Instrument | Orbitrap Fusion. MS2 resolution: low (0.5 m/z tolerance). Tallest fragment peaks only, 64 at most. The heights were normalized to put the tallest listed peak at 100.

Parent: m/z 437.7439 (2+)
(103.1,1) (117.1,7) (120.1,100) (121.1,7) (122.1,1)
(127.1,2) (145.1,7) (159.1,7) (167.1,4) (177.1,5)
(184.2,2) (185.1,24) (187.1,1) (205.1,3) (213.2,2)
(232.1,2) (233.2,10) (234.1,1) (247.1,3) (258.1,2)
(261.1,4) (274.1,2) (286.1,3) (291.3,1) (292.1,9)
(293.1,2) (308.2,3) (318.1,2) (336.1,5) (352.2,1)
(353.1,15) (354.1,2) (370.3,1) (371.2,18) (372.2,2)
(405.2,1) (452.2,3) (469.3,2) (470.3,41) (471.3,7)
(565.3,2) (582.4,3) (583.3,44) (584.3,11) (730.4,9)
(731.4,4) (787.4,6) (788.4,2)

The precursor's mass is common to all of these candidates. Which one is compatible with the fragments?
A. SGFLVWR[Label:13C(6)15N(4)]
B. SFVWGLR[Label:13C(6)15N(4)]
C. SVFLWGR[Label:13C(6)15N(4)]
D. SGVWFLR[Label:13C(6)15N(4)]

A (SGFLVWR[Label:13C(6)15N(4)]). Matched b and y fragment ions: 9 for A, 2 for B, 3 for C and 4 for D.

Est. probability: 99%
Ions assigned: a2 117.1 | Imm-F 120.1 | b2 145.1 | Imm-W 159.1 | y1-H2O 167.1 | y1 185.1 | b3 292.1 | y2-H2O 353.1 | y2 371.2 | y2 isotope 372.2 | b4 405.2 | y3-H2O 452.2 | y3 470.3 | y3 isotope 471.3 | y4 583.3 | y4 isotope 584.3 | y5 730.4 | y5 isotope 731.4 | y6 787.4 | y6 isotope 788.4